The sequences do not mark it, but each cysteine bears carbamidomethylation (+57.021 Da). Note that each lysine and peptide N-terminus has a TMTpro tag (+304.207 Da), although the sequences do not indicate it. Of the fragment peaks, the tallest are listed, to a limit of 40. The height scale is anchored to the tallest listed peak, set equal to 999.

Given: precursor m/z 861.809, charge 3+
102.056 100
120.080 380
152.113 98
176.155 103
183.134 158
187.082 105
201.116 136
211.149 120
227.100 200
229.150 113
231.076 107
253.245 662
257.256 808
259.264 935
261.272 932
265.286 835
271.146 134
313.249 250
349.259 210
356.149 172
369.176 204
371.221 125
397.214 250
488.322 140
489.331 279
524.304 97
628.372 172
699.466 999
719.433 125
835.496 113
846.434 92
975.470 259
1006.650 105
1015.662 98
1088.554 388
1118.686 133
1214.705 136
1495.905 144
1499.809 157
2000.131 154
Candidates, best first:
1) AIPLPEEVTQILEENSDLIR (0.90)
Mods: only the fixed ones
Elemental formula: C108[13C]7H192N26[15N]2O38
Theoretical neutral mass: 2582.4128 Da
Observed mass: 2582.405 Da
Residues the ladder does not order: A1-I2, P3-L4, P5-I11, E14-R20
Fragment ions:
846.434 y7
975.470 y8
1088.554 y9
489.331 b2
699.466 b4
102.056 immonium E

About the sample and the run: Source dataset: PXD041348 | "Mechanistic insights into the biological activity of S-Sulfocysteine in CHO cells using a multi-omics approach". The sample was taken from Cricetulus griseus. Experimental condition: run type: fraction series; strain: CHO-K1 GS; material: cells; extract: tryptic peptides, high pH reversed-phase fraction; fraction: fraction 3. Peptides were produced with trypsin as the protease. Spectra from timsTOF Pro.